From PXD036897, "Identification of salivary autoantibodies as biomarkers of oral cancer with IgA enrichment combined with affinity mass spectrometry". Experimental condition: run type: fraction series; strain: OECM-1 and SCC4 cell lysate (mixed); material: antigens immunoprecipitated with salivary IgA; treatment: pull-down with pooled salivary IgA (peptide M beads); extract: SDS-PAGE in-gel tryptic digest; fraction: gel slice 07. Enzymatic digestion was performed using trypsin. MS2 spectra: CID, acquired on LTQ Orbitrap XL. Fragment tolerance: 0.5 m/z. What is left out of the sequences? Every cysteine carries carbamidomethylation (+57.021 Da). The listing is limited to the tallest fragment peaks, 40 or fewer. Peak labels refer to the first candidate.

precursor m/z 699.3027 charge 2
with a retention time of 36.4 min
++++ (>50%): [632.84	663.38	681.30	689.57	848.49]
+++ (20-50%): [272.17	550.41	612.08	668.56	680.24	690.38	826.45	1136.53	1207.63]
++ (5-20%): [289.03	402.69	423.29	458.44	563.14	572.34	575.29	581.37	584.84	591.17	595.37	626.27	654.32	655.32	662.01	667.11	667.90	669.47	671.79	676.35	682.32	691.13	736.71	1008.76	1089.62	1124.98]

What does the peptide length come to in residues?
Its length is 13 residues.

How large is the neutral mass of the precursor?
1396.591 Da, where the mass equals 2 times (m/z − 1.00728).

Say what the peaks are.
mz,ion
550.41,y5
663.38,y6 +L
826.45,y7 +Y
572.34,b6
848.49,b8 +YL
1136.53,b10 +CQ
1207.63,b11 +A

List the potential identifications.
{"LSDAGQYLCQAGD": "99%"}